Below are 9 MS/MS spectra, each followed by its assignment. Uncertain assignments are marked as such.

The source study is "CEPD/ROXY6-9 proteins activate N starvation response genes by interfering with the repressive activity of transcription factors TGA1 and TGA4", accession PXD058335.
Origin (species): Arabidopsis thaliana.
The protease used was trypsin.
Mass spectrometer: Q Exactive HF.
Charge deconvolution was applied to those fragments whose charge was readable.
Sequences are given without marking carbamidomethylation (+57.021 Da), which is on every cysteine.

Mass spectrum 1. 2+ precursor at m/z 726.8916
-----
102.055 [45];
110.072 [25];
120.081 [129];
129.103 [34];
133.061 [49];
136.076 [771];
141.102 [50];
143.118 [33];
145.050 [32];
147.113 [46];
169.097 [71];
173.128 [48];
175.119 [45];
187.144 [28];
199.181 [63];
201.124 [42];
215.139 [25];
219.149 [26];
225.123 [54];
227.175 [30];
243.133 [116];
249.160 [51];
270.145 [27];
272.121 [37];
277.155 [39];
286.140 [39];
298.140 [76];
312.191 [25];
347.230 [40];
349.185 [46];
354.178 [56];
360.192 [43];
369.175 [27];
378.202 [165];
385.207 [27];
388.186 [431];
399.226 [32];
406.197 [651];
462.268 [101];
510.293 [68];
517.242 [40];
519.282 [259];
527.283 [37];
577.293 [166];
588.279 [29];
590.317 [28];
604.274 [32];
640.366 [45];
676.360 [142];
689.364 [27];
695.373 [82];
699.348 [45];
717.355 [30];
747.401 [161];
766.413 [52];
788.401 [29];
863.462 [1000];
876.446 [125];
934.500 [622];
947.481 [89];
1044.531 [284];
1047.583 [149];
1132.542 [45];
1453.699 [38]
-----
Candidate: (+27.99)-ITYIAPAGQYSLK (85%)
Modified residues: formylation on the N-terminus | Theoretical neutral mass: 1451.7660 Da | Backbone bonds with an ion: 9 of 12
Assignments: 129.103 (y1-H2O), 136.076 (immonium Y), 141.102 (int. AP-CO), 147.113 (y1), 169.097 (int. AP), 173.128 (int. SL-CO), 201.124 (int. SL), 215.139 (a2), 225.123 (b2-H2O), 243.133 (b2), 249.160 (int. YI-CO), 277.155 (int. YI), 347.230 (y3), 354.178 (int. PAGQ), 378.202 (a3), 388.186 (b3-H2O), 406.197 (b3), 510.293 (y4), 517.242 (int. PAGQY), 519.282 (b4), 590.317 (b5), 604.274 (int. PAGQYS), 695.373 (y6), 766.413 (y7), 863.462 (y8), 934.500 (y9), 1047.583 (y10)

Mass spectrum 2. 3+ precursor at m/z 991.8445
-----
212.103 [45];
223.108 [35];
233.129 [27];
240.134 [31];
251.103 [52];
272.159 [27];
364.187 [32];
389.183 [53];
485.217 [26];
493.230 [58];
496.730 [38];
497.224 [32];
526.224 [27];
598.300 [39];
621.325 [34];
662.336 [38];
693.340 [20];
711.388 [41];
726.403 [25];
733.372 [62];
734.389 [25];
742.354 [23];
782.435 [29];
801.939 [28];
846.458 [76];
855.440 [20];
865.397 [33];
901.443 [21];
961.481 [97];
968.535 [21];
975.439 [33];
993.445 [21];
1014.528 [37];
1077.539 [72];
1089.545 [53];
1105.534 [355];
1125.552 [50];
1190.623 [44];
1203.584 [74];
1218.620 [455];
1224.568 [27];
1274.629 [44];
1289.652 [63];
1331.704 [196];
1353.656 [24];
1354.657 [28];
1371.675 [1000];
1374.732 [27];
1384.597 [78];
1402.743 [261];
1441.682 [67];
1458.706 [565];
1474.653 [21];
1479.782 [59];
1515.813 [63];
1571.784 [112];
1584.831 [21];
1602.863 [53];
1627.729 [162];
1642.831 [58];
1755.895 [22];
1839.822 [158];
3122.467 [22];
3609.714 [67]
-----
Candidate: SYIEKPNCIILAISPANQDLATS(+27.99)DAIK (55%) or SYIEKPNCIILAISPANQDLAT(+27.99)SDAIK (35%)
The site of the modification is ambiguous.
Assignments (first sequence): 212.103 (int. PN), 223.108 (a2), 251.103 (b2), 272.159 (int. AIS), 364.187 (b3), 485.217 (int. PNCI), 493.230 (b4), 496.730 (b8^2), 526.224 (int. PANQD), 598.300 (int. PNCII), 621.325 (b5), 662.336 (y6), 711.388 (int. PNCIIL), 733.372 (y7), 801.939 (b14^2), 846.458 (y8), 961.481 (y9), 1077.539 (a9), 1089.545 (y10), 1105.534 (b9), 1190.623 (a10), 1203.584 (y11), 1218.620 (b10), 1274.629 (y12), 1331.704 (b11), 1353.656 (y13-H2O), 1354.657 (y13-NH3), 1371.675 (y13), 1402.743 (b12), 1441.682 (y14-NH3), 1458.706 (y14), 1515.813 (b13), 1571.784 (y15), 1602.863 (b14), 1642.831 (y16)

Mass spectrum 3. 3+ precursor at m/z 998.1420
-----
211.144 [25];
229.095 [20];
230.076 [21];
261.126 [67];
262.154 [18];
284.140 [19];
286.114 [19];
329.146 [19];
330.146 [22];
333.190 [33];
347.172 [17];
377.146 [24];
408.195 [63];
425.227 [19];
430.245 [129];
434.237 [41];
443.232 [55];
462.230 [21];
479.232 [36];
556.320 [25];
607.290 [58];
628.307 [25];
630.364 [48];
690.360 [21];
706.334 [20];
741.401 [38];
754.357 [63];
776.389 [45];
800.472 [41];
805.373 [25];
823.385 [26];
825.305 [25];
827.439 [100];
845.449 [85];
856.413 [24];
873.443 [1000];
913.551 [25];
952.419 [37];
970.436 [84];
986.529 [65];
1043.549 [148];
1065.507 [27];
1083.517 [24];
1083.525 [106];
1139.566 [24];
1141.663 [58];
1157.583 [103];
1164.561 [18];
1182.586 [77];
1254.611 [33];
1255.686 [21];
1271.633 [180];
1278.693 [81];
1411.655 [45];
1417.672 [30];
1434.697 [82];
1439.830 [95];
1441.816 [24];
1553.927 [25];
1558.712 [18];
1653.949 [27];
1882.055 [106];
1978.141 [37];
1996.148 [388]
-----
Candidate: LM(+15.99)FAQFSELVNDFYNNGLPS(+27.99)NLTASR (65%) or LM(+15.99)FAQFSELVNDFYNNGLPSNLT(+27.99)ASR (25%)
The site of the modification is ambiguous.
Assignments (first sequence): 211.144 (int. LP), 229.095 (int. NN), 230.076 (int. ND), 261.126 (b2), 262.154 (y2), 286.114 (int. NNG), 329.146 (int. VND), 333.190 (y3), 347.172 (int. FAQ), 377.146 (int. NDF), 408.195 (b3), 434.237 (y4), 479.232 (b4), 607.290 (b5), 690.360 (b6-CH4SO), 754.357 (b6), 776.389 (y7), 823.385 (b7-H2O), 856.413 (y8-NH3), 873.443 (y8), 952.419 (b8-H2O), 970.436 (b8), 986.529 (y9), 1043.549 (y10), 1065.507 (b9-H2O), 1083.517 (b9), 1157.583 (y11), 1182.586 (b10), 1254.611 (y12-NH3), 1271.633 (y12), 1411.655 (b12), 1417.672 (y13-NH3), 1434.697 (y13), 1558.712 (b13)

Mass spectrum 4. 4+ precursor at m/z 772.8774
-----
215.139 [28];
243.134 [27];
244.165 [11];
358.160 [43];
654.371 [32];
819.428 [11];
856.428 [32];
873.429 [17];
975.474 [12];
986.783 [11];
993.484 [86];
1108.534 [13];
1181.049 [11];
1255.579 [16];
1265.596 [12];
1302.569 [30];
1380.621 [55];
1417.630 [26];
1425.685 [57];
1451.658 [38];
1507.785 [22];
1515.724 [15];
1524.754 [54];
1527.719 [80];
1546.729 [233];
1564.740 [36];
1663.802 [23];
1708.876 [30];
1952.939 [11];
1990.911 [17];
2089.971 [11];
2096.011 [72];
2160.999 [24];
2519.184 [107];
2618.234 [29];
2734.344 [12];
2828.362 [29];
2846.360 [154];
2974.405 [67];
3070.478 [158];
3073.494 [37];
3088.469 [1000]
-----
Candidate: unidentified

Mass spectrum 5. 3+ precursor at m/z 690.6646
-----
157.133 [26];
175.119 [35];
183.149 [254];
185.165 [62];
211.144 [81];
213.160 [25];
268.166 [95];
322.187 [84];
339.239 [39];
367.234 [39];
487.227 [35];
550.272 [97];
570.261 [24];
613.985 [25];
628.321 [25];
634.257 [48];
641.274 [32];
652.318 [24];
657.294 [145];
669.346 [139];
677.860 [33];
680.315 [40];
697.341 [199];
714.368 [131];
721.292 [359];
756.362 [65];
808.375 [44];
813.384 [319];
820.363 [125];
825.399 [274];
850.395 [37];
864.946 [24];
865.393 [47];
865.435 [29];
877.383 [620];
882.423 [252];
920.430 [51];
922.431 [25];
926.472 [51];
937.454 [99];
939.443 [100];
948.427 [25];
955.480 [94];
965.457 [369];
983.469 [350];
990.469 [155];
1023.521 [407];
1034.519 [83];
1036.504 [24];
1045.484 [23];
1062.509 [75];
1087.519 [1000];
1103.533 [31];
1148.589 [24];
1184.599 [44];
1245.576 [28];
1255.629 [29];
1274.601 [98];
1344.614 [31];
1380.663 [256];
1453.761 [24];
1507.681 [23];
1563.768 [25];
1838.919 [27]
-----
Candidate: AIHGGNFQGTPIGVSM(+15.99)D(-18.01)NTR (75%) or AIHGGNFQGTPIGVSM(+15.99)DNT(-18.01)R (10%)
The site of the modification is ambiguous.
Assignments (first sequence): 157.133 (a2), 175.119 (y1), 183.149 (int. PI-CO), 211.144 (int. PI), 268.166 (int. PIG), 322.187 (b3), 367.234 (int. PIGV), 487.227 (y4), 550.272 (b6), 570.261 (y5-CH4SO), 634.257 (y5), 657.294 (y6-CH4SO), 669.346 (a7), 680.315 (b7-NH3), 697.341 (b7), 721.292 (y6), 756.362 (y7-CH4SO), 808.375 (b8-NH3), 813.384 (y8-CH4SO), 820.363 (y7), 825.399 (b8), 865.393 (b9-NH3), 877.383 (y8), 882.423 (b9), 926.472 (y9-CH4SO), 955.480 (a10), 965.457 (b10-H2O), 983.469 (b10), 990.469 (y9), 1023.521 (y10-CH4SO), 1062.509 (b11-H2O), 1087.519 (y10)

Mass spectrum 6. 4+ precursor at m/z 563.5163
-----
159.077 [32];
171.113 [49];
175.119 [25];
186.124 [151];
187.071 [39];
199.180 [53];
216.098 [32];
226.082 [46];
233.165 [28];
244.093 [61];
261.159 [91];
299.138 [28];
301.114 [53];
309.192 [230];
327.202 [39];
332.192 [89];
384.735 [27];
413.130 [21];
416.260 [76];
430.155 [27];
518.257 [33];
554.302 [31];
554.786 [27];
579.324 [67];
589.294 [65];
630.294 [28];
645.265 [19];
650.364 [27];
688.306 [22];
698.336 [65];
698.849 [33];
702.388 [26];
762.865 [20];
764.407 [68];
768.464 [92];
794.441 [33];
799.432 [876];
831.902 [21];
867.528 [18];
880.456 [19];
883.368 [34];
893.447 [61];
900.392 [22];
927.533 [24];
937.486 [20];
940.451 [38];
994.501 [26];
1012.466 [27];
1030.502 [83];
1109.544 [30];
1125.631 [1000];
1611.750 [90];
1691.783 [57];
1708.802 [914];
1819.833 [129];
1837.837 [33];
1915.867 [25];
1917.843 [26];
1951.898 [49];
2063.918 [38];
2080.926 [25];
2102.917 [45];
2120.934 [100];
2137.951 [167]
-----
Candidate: IGENEPSEHS(+27.99)IHENAYGLAR (85%)
Modified residues: formylation on S10 | Theoretical neutral mass: 2250.0301 Da | Backbone bonds with an ion: 15 of 19
Assignments: 171.113 (b2), 175.119 (y1), 301.114 (int. GEN), 416.260 (y4), 430.155 (int. GENE), 579.324 (y5), 650.364 (y6), 698.336 (y12^2), 762.865 (y13^2), 764.407 (y7), 893.447 (y8), 1030.502 (y9), 1611.750 (y14), 1691.783 (y15-NH3), 1708.802 (y15), 1819.833 (y16-H2O), 1837.837 (y16), 1951.898 (y17), 2063.918 (y18-NH3), 2080.926 (y18), 2120.934 (y19-NH3), 2137.951 (y19)

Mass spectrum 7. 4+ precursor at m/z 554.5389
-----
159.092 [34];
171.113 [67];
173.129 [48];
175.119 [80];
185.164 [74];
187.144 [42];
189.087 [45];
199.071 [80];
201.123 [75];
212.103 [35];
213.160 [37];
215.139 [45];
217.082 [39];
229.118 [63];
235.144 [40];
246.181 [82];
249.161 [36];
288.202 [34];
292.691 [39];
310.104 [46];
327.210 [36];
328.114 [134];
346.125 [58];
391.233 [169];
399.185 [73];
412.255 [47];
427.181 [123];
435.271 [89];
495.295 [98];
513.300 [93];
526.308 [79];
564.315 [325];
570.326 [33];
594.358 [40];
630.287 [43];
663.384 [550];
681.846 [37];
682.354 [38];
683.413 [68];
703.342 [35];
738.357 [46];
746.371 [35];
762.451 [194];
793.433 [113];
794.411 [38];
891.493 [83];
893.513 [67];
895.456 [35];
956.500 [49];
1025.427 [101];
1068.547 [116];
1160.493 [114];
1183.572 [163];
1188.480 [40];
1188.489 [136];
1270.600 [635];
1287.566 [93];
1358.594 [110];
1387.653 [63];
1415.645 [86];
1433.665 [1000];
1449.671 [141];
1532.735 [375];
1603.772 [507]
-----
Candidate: LGIQTVAVYSDADRDS(+27.99)LHVK (80%)
Assignments: 171.113 (b2), 173.129 (int. TV-CO), 201.123 (int. TV), 229.118 (int. S(+27.99)L), 246.181 (y2), 412.255 (b4), 495.295 (b5-H2O), 513.300 (b5), 594.358 (b6-H2O), 682.354 (y18^3), 683.413 (b7), 1068.547 (y9), 1183.572 (y10), 1270.600 (y11), 1415.645 (y12-H2O), 1433.665 (y12), 1532.735 (y13), 1603.772 (y14)

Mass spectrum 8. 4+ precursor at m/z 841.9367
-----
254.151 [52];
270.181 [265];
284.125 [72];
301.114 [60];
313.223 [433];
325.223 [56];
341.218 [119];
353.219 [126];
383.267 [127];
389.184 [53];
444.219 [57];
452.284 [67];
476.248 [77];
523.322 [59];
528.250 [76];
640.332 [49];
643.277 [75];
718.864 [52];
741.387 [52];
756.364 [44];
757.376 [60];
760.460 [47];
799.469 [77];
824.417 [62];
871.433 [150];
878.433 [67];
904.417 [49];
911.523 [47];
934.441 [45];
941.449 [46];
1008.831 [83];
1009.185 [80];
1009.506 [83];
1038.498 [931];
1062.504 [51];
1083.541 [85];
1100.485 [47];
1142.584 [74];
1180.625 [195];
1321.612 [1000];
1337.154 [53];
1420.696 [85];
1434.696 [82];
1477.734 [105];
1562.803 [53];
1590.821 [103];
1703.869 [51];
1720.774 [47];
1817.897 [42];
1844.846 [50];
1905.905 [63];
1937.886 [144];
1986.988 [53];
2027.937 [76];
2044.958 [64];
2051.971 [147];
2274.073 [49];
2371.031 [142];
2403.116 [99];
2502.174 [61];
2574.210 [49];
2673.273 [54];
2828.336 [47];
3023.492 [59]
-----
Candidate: not identified

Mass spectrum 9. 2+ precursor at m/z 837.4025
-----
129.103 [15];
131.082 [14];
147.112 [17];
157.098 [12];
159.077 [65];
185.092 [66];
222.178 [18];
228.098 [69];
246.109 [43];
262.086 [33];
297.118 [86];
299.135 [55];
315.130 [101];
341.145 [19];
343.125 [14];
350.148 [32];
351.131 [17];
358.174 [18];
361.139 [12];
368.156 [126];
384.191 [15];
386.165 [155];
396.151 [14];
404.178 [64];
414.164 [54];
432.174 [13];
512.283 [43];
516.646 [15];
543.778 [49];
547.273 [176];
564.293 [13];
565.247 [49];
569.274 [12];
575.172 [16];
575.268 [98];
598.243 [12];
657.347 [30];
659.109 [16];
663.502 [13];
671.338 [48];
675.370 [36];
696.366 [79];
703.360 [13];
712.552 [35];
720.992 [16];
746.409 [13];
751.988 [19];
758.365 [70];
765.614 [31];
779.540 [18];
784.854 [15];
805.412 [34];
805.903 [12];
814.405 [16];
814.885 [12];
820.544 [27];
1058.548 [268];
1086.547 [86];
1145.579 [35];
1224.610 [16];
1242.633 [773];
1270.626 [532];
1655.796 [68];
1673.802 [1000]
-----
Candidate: SASS(+27.99)APSPSQAKPSSEK (80%)
Assignments: 129.103 (y1-H2O), 131.082 (a2), 147.112 (y1), 159.077 (b2), 228.098 (b3-H2O), 246.109 (b3), 343.125 (b4-H2O), 361.139 (b4), 384.191 (int. PSQA), 404.178 (a5), 414.164 (b5-H2O), 432.174 (b5), 512.283 (int. PSQAK), 547.273 (y5), 564.293 (y11-H2O^2), 598.243 (b7-H2O), 657.347 (y13^2), 675.370 (y6), 746.409 (y7), 758.365 (y15^2), 1058.548 (y10), 1145.579 (y11), 1242.633 (y12), 1673.802 (precursor)